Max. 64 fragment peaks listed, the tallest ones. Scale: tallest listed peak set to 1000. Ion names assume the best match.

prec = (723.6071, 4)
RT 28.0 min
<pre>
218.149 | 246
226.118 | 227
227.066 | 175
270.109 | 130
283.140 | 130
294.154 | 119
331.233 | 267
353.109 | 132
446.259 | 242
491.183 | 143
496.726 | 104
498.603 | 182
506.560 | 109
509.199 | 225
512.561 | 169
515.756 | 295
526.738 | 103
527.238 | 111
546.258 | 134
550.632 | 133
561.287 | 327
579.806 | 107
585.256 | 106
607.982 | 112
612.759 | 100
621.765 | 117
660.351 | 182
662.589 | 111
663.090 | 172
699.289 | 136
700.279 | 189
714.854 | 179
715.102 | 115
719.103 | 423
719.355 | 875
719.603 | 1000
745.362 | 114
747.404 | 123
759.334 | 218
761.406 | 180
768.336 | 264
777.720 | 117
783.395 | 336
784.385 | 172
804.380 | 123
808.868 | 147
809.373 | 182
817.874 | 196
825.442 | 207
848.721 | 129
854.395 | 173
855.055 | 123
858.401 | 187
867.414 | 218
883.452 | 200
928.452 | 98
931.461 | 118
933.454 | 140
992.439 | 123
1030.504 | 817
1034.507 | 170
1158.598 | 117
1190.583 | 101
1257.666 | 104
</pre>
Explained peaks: y2 +AK 218.149 | y3 +I 331.233 | y4 +D 446.259 | y5 +N(+0.98) 561.287 | y6 +V 660.351 | y7 +T 761.406 | y9 +GD 933.454 | y10 +P 1030.504 | y10^2 515.756 | y11 +K 1158.598 | y11^2 579.806 | y12 +V 1257.666 | y14^2 +HV 747.404 | y14^3 498.603 | y16^2 +GV 825.442 | y16^3 550.632 | y18^3 +GN(+0.98) 607.982 | y23^3 783.395 | y26^4 +GNK 662.589 | b12^2 621.765 | b15^2 +GVH 768.336 | b15^3 512.561 | b16^2 +V 817.874 | b17^2 +V 867.414 | b18^2 +K 931.461 | b23^3 777.720 | b25^3 +N(+0.98)D 854.395 | b2-H2O 227.066 | b8-NH3 809.373 | b10-H2O^2 526.738 | b12-H2O^2 612.759 | b15-H2O^2 759.334 | b16-H2O^2 808.868 | b17-H2O^2 858.401 | prec-H2O^4 719.103 | prec-NH3^4 719.355 | internal PGD 270.109 | internal GVH 294.154 | b10-H2O^2+i 527.238 | prec-NH3^4+i 719.603
Proposed peptide: EDGNKPGKEDGN(+0.98)GVHVVKPGDTVN(+0.98)DIAK
P(correct): 0.50
Alternative assignments: EDGN(+0.98)KPGKEDGNGVHVVKPGDTVN(+0.98)DIAK, 0.35
Precursor neutral mass: 2890.399 Da

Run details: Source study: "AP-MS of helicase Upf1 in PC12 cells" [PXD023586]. Sample organism: Rattus norvegicus. Conditions of this sample: strain: PC12; material: cells; treatment: none (naive); extract: immunoprecipitate, on-bead tryptic digest; mixed pair: Upf1 IP (heavy 18O) and IgG control IP (light 16O). The digest was prepared with trypsin. Spectra were recorded on Q Exactive using HCD fragmentation.